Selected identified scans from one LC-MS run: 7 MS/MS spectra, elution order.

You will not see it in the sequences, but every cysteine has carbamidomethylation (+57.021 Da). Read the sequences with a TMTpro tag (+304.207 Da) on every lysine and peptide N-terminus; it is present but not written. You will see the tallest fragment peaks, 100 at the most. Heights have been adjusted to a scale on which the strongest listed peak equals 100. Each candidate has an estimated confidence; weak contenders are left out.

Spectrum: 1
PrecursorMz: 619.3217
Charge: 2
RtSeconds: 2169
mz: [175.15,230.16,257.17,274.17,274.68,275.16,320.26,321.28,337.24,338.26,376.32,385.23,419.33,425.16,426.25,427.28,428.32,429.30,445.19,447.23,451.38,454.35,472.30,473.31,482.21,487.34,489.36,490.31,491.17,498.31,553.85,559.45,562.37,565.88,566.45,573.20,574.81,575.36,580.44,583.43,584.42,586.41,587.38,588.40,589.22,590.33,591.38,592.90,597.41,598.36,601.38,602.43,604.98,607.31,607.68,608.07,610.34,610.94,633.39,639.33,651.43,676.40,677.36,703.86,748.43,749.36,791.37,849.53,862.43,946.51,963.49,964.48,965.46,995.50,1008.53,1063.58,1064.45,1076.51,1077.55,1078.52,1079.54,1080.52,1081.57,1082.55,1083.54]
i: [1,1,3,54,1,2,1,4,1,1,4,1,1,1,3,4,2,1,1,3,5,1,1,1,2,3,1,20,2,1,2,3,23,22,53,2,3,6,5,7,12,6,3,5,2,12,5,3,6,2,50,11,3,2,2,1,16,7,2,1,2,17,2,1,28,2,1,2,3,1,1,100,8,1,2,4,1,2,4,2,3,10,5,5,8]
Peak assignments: {"y2 +VR": 274.17, "y4 +TD": 490.31, "y6 +AD": 676.40, "y8 +AD": 862.43, "b1 +A": 376.32, "b2 +A": 447.23, "b3 +D": 562.37, "b5 +AD": 748.43, "b7 +TD": 964.48, "b8 +V": 1063.58, "y2-NH3": 257.17, "y5-NH3": 588.40, "parent-H2O^2": 610.34, "y4 iso1": 491.17, "y5-NH3 iso1": 589.22, "y6 iso1": 677.36, "b5 iso1": 749.36, "b7 iso1": 965.46, "b8 iso1": 1064.45}
Suggested sequence: AADADTDVR (confidence 99%)
Precursor error: +1.4 ppm; Observed mass: 1236.629 Da

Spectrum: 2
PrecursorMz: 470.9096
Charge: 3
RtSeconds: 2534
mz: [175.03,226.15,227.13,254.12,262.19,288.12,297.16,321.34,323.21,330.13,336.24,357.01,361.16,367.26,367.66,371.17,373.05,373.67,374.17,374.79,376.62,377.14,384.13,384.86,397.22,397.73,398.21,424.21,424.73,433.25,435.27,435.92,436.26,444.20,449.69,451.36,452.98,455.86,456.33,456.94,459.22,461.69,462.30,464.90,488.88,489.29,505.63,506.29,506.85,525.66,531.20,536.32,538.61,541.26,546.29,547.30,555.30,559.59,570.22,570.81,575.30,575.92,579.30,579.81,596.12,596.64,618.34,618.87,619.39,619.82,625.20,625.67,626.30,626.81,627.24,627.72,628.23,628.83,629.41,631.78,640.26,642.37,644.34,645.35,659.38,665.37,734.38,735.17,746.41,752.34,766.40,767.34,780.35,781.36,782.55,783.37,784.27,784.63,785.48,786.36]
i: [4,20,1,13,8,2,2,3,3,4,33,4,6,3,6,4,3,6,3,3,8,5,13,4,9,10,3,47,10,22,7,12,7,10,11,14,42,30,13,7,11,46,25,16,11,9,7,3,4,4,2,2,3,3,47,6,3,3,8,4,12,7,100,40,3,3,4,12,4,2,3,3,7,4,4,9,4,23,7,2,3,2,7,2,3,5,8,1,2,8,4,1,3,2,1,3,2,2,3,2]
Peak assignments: {"y1 +R": 175.03, "y2 +W": 361.16, "y3 +Q": 489.29, "y4 +E": 618.34, "y5 +Q": 746.41, "y6^2 +T": 424.21, "b1 +Q": 433.25, "b3 +MT": 665.37, "b4^2 +Q": 397.22, "b5^2 +E": 461.69, "b7^2 +QW": 618.87, "b2-H2O": 546.29, "b5-H2O^2": 452.98}
Suggested sequence: QMTQEQWR (confidence 90%)
Precursor error: +1.7 ppm; Observed mass: 1409.707 Da

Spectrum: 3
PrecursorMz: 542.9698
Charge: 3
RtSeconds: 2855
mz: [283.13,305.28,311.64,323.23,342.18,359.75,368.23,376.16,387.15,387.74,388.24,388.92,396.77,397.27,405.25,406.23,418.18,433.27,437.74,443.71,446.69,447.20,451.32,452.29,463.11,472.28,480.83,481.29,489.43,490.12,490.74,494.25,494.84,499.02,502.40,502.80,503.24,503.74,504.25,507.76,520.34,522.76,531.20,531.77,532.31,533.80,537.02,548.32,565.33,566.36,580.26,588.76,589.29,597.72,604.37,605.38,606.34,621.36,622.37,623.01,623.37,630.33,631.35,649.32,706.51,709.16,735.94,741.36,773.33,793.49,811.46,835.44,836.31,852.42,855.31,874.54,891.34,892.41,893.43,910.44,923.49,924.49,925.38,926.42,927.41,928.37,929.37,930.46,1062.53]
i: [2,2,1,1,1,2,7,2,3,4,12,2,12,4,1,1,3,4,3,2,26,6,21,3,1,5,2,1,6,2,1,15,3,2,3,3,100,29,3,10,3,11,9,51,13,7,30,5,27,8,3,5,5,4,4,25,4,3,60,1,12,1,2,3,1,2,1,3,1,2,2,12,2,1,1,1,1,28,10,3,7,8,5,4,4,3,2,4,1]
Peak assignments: {"y1 +K": 451.32, "y2 +N": 565.33, "y3 +G": 622.37, "y4^2 +L": 368.23, "y5^2 +G": 396.77, "y9^2": 597.72, "b3 +GAS": 520.34, "b4 +E": 649.32, "b6 +GE": 835.44, "b6^2": 418.18, "b7 +G": 892.41, "b7^2": 446.69, "b8^2 +L": 503.24, "b9^2 +G": 531.77, "y2-NH3": 548.32, "y3-H2O": 604.37, "y3-NH3": 605.38, "b7-H2O^2": 437.74, "b8-H2O^2": 494.25, "b9-H2O^2": 522.76, "a4": 621.36, "y5-NH3^2 or y5-H2O^2": 388.24, "parent-H2O^3": 537.02, "y2 iso1": 566.36, "y3-NH3 iso1": 606.34, "b6 iso1": 836.31, "b7 iso1": 893.43}
Suggested sequence: GASEGEGLGNK (confidence 99%)
Precursor error: +0.4 ppm; Observed mass: 1625.888 Da

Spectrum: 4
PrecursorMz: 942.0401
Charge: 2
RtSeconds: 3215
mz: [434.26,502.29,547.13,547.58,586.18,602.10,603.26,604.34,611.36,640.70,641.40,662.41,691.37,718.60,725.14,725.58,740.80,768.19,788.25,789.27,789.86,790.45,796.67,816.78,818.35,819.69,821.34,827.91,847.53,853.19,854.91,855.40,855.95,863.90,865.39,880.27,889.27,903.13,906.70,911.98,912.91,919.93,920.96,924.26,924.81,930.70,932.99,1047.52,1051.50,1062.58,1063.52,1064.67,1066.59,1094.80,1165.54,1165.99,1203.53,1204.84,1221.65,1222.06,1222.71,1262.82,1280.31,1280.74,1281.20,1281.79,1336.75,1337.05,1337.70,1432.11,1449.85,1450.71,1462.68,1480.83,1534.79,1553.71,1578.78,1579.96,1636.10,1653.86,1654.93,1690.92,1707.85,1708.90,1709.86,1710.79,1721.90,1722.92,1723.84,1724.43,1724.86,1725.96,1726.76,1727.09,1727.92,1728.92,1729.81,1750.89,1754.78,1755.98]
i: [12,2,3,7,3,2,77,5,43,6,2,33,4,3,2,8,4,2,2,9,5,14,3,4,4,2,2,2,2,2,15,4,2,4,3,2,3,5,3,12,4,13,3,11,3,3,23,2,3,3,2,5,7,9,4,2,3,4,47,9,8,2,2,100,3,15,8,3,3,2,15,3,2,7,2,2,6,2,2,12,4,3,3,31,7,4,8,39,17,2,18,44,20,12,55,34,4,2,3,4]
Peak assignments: {"y4": 502.29, "y5 +T": 603.26, "y7 +AD": 789.27, "y8 +K": 1221.65, "y8^2": 611.36, "y9 +D": 1336.75, "y10 +I": 1449.85, "y10^2": 725.58, "b1 +E": 434.26, "b3 +ID": 662.41, "b4 +K": 1094.80, "b5 +A": 1165.54, "b6 +D": 1280.74, "b8 +TV": 1480.83, "b9^2 +V": 790.45, "b10 +E": 1708.90, "b10^2": 854.91, "b6-H2O": 1262.82, "b10-H2O": 1690.92, "a4": 1066.59, "parent-H2O^2": 932.99, "y5 iso1": 604.34, "y10 iso1": 1450.71, "b10 iso1": 1709.86}
Suggested sequence: EIDKADTVVER (confidence 99%)
Precursor error: -0.0 ppm; Observed mass: 1882.066 Da

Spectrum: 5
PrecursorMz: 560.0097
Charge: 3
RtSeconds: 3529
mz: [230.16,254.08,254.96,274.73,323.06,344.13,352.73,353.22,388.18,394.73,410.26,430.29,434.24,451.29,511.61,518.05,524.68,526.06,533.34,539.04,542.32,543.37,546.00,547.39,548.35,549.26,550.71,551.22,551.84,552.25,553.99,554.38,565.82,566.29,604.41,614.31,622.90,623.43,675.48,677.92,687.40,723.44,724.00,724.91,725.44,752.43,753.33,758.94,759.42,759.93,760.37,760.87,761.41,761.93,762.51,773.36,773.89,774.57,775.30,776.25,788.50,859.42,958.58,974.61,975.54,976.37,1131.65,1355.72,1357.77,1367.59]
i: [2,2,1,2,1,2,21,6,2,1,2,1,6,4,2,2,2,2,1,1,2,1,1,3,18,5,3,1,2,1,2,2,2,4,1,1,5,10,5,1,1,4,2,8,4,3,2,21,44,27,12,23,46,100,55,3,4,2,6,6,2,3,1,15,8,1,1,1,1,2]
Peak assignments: {"y1 +K": 451.29, "y2 +P": 548.35, "y3^2 +R": 352.73, "y9^2": 622.90, "b1 +E": 434.24, "b2 +L": 547.39, "b4 +GA": 675.48, "b5 +L": 788.50, "b6 +A": 859.42, "b7 +D": 974.61, "y2 iso1": 549.26, "b7 iso1": 975.54}
Suggested sequence: ELGALADRPK (confidence 90%)
Precursor error: +0.1 ppm; Observed mass: 1677.007 Da

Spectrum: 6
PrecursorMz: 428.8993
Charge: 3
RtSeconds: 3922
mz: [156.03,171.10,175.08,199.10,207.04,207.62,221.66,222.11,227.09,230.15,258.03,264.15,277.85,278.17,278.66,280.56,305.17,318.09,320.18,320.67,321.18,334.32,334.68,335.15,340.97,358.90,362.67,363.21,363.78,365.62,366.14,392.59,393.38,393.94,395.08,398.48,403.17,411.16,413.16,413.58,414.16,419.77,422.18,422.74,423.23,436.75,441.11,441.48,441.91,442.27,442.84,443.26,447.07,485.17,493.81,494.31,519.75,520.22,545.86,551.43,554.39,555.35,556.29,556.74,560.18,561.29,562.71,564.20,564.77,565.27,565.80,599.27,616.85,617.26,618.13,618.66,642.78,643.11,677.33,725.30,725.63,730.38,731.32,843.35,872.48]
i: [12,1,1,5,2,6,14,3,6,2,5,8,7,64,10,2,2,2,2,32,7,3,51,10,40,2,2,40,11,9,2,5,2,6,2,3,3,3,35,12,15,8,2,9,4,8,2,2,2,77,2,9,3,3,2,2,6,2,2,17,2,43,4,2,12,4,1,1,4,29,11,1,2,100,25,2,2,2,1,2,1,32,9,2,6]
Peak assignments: {"y1 +H": 156.03, "y3 +PC": 413.16, "y4 +F": 560.18, "y5 +G": 617.26, "y6 +L": 730.38, "y6^2": 365.62, "y7 +L": 843.35, "b1 +H": 442.27, "b1^2": 221.66, "b2 +L": 555.35, "b2^2": 278.17, "b3^2 +L": 334.68, "b4^2 +G": 363.21, "b5 +F": 872.48, "b5^2": 436.75, "b7^2 +PC": 565.27, "y4 iso1": 561.29, "y5 iso1": 618.13, "y6 iso1": 731.32}
Suggested sequence: HLLGFPCH (confidence 99%)
Precursor error: -0.7 ppm; Observed mass: 1283.676 Da

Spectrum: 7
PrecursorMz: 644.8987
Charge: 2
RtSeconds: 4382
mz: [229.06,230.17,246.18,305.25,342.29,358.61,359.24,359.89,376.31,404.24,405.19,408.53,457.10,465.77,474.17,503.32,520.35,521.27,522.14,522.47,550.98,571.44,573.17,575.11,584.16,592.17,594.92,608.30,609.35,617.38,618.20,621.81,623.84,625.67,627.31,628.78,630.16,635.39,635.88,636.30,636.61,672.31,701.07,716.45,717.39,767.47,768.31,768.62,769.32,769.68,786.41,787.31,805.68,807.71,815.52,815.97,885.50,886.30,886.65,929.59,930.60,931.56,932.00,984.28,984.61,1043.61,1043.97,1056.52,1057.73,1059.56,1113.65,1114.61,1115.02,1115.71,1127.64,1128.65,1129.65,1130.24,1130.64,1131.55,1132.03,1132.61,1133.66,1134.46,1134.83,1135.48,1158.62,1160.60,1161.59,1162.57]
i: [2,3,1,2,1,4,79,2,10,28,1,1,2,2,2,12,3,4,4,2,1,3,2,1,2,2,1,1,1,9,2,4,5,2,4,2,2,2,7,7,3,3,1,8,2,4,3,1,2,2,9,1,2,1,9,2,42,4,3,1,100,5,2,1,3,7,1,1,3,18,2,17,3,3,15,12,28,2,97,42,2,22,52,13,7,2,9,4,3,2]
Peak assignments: {"y3 +IAR": 359.24, "y4 +D": 474.17, "y6 +VV": 672.31, "y7 +N": 786.41, "y8 +V": 885.50, "b1 +V": 404.24, "b2 +V": 503.32, "b3 +N": 617.38, "b4 +V": 716.45, "b5 +V": 815.52, "b6 +D": 930.60, "b7 +I": 1043.61, "b8 +A": 1114.61, "a1": 376.31, "parent-H2O^2": 635.88, "b1 iso1": 405.19, "b3 iso1": 618.20, "b4 iso1": 717.39, "y7 iso1": 787.31, "b6 iso1": 931.56}
Suggested sequence: VVNVVDIAR (confidence 99%)
Precursor error: -0.5 ppm; Observed mass: 1287.783 Da

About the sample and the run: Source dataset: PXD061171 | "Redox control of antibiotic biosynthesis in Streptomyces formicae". Sampled organism(s): Streptomyces formicae. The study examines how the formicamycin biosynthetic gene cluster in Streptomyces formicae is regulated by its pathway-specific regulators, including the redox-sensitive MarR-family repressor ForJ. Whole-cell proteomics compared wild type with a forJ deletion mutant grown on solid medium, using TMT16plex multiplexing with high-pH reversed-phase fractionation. Sample conditions: material: whole-cell biomass; medium: SFM agar; time: 5 days growth. Proteolysis was carried out with trypsin. Note that the data were acquired on Orbitrap Eclipse with CID fragmentation. Fragments were measured at unit resolution, so match them within 0.5 m/z.